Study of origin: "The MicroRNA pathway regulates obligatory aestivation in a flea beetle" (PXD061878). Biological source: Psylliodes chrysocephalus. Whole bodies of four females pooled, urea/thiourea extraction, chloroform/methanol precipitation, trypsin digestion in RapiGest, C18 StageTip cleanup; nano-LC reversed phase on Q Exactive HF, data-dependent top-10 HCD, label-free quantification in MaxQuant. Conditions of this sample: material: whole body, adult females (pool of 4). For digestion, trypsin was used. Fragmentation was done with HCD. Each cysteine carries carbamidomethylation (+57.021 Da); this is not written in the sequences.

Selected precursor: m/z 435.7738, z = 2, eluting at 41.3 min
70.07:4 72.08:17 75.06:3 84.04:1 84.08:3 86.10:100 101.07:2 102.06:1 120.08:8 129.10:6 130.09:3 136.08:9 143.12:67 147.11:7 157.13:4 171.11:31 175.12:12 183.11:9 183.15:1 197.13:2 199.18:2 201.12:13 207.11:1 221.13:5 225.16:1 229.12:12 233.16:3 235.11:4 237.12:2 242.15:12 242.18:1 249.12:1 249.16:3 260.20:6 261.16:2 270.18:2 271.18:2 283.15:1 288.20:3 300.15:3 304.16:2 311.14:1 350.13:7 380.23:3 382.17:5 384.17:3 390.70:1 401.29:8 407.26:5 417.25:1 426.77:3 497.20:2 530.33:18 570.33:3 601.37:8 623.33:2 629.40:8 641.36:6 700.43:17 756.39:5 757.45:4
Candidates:
- LGVAEIIR [leaning, 65%]
- LGVAELIR [doubtful, 30%]
These differ only by I and L, which have the same mass.
Fragment annotation (best match):
* 72.08 = imm V
* 84.04 = imm E-H2O
* 86.10 = imm L/I
* 102.06 = imm E
* 143.12 = a2
* 171.11 = b2
* 175.12 = y1
* 242.18 = a3
* 270.18 = b3
* 271.18 = y2-NH3
* 288.20 = y2
* 300.15 = VAE internal
* 401.29 = y3
* 426.77 = precursor-H2O++
* 530.33 = y4
* 601.37 = y5
* 700.43 = y6